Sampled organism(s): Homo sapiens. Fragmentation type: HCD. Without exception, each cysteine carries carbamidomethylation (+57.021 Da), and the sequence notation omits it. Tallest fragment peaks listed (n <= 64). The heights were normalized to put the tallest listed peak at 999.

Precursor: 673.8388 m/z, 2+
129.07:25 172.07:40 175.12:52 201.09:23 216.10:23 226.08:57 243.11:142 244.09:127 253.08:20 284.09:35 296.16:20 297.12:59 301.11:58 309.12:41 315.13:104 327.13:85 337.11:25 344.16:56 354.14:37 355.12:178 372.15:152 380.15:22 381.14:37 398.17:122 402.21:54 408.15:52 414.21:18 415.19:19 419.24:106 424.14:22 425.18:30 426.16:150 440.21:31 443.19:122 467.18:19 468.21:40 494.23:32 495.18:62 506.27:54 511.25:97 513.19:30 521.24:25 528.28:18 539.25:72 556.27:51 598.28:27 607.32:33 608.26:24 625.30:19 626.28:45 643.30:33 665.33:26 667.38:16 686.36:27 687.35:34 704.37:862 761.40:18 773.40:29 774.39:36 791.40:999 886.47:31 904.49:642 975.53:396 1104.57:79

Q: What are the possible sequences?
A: AGNEALSPTSPFR
P(correct): 99%

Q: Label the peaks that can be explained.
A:
  791.40 y7
  704.37 y6
  904.49 y8
  975.53 y9
  355.12 b4-NH3
  372.15 b4
  426.16 b5-NH3
  243.11 b3
  244.09 internal NE
  443.19 b5
  419.24 y3
  315.13 internal NEA
  1104.57 y10
  539.25 b6-NH3
  297.12 internal NEA-H2O
  301.11 internal GNE
  226.08 b3-NH3
  344.16 a4
  402.21 y3-NH3
  506.27 y4
  175.12 y1
  556.27 b6
  626.28 b7-NH3
  172.07 internal GN
  354.14 b4-H2O
  687.35 y6-NH3
  643.30 b7
  607.32 y5
  886.47 y8-H2O
  425.18 b5-H2O
  773.40 y7-H2O
  686.36 y6-H2O
  665.33 parent-NH3^2
  129.07 b2
  201.09 internal EA
  216.10 internal NE-CO
  625.30 b7-H2O
  415.19 a5

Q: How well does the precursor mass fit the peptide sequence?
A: Theoretical m/z = 673.8386, thus error = +0.3 ppm.

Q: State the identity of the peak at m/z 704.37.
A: The ion y6 accounts for m/z 704.37: the last 6 residues (PTSPFR), charge 1+.